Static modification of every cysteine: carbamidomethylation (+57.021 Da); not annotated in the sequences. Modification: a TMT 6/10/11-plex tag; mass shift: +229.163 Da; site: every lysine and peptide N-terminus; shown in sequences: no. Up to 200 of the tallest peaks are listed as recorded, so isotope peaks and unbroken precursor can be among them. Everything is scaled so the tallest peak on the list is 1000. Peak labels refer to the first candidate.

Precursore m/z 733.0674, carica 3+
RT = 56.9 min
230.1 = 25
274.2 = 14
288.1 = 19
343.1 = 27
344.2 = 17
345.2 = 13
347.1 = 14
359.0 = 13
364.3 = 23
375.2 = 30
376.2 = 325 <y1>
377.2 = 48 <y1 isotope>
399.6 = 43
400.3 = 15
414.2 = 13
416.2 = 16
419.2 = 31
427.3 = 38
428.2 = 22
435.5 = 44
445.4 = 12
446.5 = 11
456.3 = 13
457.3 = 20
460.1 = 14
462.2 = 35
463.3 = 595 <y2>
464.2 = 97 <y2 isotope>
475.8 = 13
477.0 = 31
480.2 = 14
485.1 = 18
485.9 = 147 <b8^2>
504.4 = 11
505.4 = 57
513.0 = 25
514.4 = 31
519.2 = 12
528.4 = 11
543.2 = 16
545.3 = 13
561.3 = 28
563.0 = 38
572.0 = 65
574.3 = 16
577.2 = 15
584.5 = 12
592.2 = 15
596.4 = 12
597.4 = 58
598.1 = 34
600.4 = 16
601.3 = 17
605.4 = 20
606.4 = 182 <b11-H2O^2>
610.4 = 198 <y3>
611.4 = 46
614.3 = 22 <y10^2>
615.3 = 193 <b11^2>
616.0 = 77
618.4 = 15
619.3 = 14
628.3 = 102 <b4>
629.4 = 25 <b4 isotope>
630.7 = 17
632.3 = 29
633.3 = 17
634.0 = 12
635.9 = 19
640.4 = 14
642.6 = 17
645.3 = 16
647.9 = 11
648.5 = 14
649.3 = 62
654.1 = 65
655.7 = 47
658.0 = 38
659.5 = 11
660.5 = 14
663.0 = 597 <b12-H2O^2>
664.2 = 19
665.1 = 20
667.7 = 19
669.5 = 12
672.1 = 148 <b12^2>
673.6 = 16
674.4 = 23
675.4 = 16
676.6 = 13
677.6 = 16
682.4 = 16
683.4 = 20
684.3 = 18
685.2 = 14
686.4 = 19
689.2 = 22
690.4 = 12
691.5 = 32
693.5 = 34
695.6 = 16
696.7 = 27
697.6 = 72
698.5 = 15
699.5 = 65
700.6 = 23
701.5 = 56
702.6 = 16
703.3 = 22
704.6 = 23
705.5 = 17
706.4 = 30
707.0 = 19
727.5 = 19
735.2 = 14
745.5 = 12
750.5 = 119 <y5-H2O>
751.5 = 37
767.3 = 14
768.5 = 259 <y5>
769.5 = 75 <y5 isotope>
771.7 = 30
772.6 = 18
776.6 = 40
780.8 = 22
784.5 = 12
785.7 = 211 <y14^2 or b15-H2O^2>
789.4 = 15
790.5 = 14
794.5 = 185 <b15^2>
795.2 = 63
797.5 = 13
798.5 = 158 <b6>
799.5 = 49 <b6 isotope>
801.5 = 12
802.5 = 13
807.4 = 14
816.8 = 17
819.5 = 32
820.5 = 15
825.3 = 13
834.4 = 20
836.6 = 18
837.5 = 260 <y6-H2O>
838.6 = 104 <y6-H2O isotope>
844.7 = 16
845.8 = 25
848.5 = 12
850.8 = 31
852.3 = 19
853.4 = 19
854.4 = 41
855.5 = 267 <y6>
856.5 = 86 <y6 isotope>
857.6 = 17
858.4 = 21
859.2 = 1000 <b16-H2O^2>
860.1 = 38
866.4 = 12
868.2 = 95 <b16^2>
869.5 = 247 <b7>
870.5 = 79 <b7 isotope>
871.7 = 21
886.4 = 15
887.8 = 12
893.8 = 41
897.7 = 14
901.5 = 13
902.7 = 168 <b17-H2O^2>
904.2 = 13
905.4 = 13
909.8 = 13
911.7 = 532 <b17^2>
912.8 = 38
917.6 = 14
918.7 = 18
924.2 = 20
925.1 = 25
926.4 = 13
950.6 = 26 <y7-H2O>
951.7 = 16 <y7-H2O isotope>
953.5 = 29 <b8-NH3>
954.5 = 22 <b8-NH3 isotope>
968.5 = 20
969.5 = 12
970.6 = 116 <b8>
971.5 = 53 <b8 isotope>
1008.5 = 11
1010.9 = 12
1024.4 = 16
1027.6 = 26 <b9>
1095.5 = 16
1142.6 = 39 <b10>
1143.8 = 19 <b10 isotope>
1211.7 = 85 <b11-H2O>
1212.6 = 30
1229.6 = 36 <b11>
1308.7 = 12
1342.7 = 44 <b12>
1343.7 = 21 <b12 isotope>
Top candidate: NLGNVAATGDSISGTFSK [99%]
PTMs: only the fixed ones
Error: +0.5 ppm
Share of listed intensity explained: 67%
From protein: Uncharacterized protein (PECAL_3P17910, A0A8J2SPL4)
Position in protein: 149-166
Stretches of unproven order: N1-N4, V5-A6, G14-T15

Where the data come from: The analysed material came from Pelagomonas calceolata. Digest: trypsin. The instrument in this experiment was LTQ Orbitrap Velos; ions were fragmented by CID. The fragment scans are low resolution (about ±0.5 m/z).